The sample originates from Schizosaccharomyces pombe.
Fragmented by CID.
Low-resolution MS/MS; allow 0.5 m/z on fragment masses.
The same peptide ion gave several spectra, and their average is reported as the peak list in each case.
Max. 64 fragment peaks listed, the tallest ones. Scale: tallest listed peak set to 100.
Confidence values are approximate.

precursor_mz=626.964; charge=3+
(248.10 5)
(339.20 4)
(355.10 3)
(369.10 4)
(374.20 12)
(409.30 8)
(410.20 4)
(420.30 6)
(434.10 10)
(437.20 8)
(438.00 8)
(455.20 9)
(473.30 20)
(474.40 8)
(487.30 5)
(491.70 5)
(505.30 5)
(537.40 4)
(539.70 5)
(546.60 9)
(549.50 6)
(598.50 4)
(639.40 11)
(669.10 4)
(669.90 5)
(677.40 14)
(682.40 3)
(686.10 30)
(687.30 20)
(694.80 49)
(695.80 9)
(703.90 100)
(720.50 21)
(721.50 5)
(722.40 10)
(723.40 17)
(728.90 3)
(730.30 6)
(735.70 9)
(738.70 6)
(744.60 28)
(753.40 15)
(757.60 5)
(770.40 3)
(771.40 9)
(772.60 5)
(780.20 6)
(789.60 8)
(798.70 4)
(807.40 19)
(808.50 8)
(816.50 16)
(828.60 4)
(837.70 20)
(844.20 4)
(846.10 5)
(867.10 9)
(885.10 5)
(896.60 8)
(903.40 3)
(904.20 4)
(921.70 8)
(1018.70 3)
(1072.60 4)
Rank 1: STNAVEQNNNSSQASVTK
Match confidence: secure
Alternatives: nothing close
PTMs: none
Elemental formula: C73H123N25O33
Monoisotopic mass: 1877.8715 Da
From protein: Meiotically up-regulated protein C8C9.04 (SPAC8C9.04, O14273)
Protein positions: 30-47
Stretches of unproven order: N3-A4, S12-Q13, S15-V16
Peak annotations:
- y2, 248.10
- b4, 374.20
- b5-H2O, 455.20
- b5, 473.30
- b5 13C, 474.40
- y5-H2O, 487.30
- y5, 505.30
- y12++, 639.40
- y13-H2O++, 694.80
- y13++, 703.90
- y7, 720.50
- y7 13C, 721.50
- b14++, 723.40
- b7, 730.30
- y14-H2O++, 744.60
- y14++, 753.40
- y8, 807.40
- y8 13C, 808.50
- b16++, 816.50
- y16++, 846.10
- b17++, 867.10
- y17++, 896.60
- b10, 1072.60